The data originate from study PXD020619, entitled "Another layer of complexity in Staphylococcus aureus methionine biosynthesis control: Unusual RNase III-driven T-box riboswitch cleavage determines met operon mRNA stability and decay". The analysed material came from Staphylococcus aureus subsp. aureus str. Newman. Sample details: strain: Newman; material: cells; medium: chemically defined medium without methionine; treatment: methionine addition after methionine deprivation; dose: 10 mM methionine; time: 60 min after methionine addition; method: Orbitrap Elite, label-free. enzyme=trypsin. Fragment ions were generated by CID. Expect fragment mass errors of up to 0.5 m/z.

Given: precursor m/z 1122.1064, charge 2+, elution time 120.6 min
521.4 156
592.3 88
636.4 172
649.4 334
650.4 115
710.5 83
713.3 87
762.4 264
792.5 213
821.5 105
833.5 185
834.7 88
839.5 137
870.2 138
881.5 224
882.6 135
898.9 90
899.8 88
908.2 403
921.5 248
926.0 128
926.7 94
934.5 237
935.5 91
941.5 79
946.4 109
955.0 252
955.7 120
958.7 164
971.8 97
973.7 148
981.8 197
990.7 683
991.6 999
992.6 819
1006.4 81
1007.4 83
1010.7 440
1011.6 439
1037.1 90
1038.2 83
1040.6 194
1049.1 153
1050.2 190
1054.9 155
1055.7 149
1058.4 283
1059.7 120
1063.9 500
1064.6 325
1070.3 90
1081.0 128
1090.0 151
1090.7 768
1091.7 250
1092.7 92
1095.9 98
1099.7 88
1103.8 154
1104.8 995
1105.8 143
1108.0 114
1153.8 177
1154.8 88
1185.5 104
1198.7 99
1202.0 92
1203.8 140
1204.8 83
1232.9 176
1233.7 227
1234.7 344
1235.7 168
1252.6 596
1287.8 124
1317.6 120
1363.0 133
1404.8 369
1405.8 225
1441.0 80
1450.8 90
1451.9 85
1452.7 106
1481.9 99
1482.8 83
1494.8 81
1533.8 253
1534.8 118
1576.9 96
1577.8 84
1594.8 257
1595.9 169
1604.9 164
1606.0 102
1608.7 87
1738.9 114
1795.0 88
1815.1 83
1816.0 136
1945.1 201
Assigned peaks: 521.4 (y5), 592.3 (y6), 649.4 (y7), 762.4 (y8), 833.5 (y9), 934.5 (y10), 991.6 (y11), 1090.7 (y12), 1203.8 (y13), 1317.6 (y14), 1404.8 (y15), 1533.8 (y16), 1604.9 (y17), 1815.1 (y19), 908.2 (y19++), 958.7 (y20++), 710.5 (b7), 839.5 (b8), 1040.6 (b10), 1153.8 (b11), 1252.6 (b12), 1481.9 (b15), 1594.8 (b16), 821.5 (b8-H2O), 1234.7 (b12-H2O), 1576.9 (b16-H2O), 650.4 (y7 isotope), 834.7 (y9 isotope), 935.5 (y10 isotope), 1091.7 (y12 isotope), 1154.8 (b11 isotope), 1204.8 (y13 isotope), 1405.8 (y15 isotope), 1482.8 (b15 isotope), 1534.8 (y16 isotope), 1577.8 (b16-H2O isotope), 1595.9 (b16 isotope), 1606.0 (y17 isotope)
Best match: VIDTPLAESNIVGTAIGAAM[Oxidation]VGK
Confidence in the match: very high
Molecular formula: C97H167N25O33S; Calculated mass: 2242.1879 Da; Intensity explained: 42%; From protein: Pyruvate dehydrogenase E1 component subunit beta (NWMN_1422, A0A0H3KGN6); Residues: 53-75; Protein's organism: Staphylococcus aureus; Observed mass: 2242.198 Da; Stretches of unproven order: V1-D3, P5-L6, A19-K23